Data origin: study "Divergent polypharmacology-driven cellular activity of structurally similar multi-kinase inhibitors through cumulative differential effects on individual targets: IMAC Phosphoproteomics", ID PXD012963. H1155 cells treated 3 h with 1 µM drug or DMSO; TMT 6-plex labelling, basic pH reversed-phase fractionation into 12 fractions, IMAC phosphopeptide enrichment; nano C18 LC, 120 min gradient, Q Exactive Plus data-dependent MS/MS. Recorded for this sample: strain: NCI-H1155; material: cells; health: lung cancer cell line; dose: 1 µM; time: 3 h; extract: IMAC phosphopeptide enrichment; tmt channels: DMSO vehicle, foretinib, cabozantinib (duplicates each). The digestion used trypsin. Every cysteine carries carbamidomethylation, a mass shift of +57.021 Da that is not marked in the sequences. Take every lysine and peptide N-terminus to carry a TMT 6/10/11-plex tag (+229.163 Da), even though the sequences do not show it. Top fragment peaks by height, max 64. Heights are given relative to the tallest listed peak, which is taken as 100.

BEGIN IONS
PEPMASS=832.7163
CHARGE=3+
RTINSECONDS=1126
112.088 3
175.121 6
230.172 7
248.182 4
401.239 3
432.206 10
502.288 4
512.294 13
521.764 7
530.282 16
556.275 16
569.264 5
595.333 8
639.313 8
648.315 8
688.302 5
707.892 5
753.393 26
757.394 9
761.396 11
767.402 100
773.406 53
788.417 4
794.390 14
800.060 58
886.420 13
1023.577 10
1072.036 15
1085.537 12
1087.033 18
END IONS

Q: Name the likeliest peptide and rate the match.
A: GNEPGSDRS[Phospho]PS[Phospho]PKHPCR
ID confidence: 98%

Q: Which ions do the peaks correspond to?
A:
175.121	y1 +R
432.206	y3 +PC
569.264	y4 +H
1023.577	y6 +PK
512.294	y6^2
401.239	b2 +GN
530.282	b3 +E
886.420	b7
521.764	b8^2 +R
595.333	y8-H3PO4^2
556.275	b9-H3PO4^2
688.302	b11-H3PO4^2
502.288	a3
800.060	precursor-H3PO4^3
112.088	imm R-NH3
230.172	cleaved tag

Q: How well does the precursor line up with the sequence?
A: That is an error of +3.5 ppm, since the calculated m/z is 832.7134.

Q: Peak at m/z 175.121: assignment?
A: m/z 175.121 is identified as y1, representing the last residue (R), charge 1+.

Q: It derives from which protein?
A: Isoform 5 of Regulation of nuclear pre-mRNA domain-containing protein 2 (RPRD2, Q5VT52-5), residues 894 to 910.